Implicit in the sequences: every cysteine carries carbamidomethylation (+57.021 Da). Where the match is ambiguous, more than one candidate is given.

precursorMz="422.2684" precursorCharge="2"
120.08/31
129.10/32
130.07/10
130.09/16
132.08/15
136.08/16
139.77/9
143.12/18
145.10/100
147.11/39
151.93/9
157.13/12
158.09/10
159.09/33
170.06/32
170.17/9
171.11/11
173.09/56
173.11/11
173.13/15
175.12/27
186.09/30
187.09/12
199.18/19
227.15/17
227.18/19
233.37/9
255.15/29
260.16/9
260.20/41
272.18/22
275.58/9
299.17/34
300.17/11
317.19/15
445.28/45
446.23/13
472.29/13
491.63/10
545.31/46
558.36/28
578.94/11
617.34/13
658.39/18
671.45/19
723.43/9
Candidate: TALLGQLK
Confidence: very high
Not ruled out: none in contention
Chemical formula: C38H70N10O11
Theoretical neutral mass: 842.5226 Da
Share of listed intensity explained: 40%
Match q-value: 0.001
From protein: Exported peptidase (PMI3180, B4F136)
Organism: Proteus mirabilis
Ions assigned:
120.08/31 unknown
129.10/32 y1-H2O
130.07/10 unknown
130.09/16 y1-NH3
132.08/15 unknown
136.08/16 unknown
139.77/9 unknown
143.12/18 unknown
145.10/100 a2
147.11/39 y1
151.93/9 unknown
157.13/12 unknown
158.09/10 unknown
159.09/33 unknown
170.06/32 unknown
170.17/9 unknown
171.11/11 unknown
173.09/56 b2
173.11/11 unknown
173.13/15 unknown
175.12/27 unknown
186.09/30 unknown
187.09/12 unknown
199.18/19 unknown
227.15/17 unknown
227.18/19 unknown
233.37/9 unknown
255.15/29 unknown
260.16/9 unknown
260.20/41 y2
272.18/22 unknown
275.58/9 unknown
299.17/34 internal LGQ
300.17/11 unknown
317.19/15 unknown
445.28/45 y4
446.23/13 unknown
472.29/13 unknown
491.63/10 unknown
545.31/46 unknown
558.36/28 y5
578.94/11 unknown
617.34/13 unknown
658.39/18 unknown
671.45/19 y6
723.43/9 unknown

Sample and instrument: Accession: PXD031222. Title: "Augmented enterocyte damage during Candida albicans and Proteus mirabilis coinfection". Organisms in this study: Candida albicans and Proteus mirabilis HI4320. Recorded for this sample: strain: HI4320; medium: KBM cell culture medium; treatment: none (unconditioned medium); time: 5 h. Protein digestion was performed with trypsin. Run on Q Exactive HF.